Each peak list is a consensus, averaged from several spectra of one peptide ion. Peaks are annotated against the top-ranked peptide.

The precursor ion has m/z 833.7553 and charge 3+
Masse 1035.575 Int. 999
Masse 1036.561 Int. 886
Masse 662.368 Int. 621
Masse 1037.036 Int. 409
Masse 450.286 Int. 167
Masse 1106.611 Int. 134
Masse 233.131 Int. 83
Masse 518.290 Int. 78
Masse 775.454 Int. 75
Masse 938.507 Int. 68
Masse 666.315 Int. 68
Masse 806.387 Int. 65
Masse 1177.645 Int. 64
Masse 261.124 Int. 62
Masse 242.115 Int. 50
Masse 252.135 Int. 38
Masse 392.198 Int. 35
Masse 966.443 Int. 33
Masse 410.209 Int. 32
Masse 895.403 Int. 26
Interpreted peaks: 450.286 y3 +FKR, 662.368 y5 +PD, 775.454 y6 +I, 938.507 y7 +Y, 1035.575 y8 +P, 518.290 y8^2+, 1106.611 y9 +A, 1177.645 y10 +A, 242.115 b3-H2O, 410.209 b5-H2O, 233.131 internal-PY-CO, 261.124 internal-PY, 1036.561 y8 isotope
First choice: ASTPAPPTTPGDASAAAPYIPDFKR
Estimated probability: 0.90
Next best: none found
Elemental formula: C112H171N29O36 | Matched intensity: 83%

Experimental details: Origin (species): Zea mays. Fragment ions were generated by CID.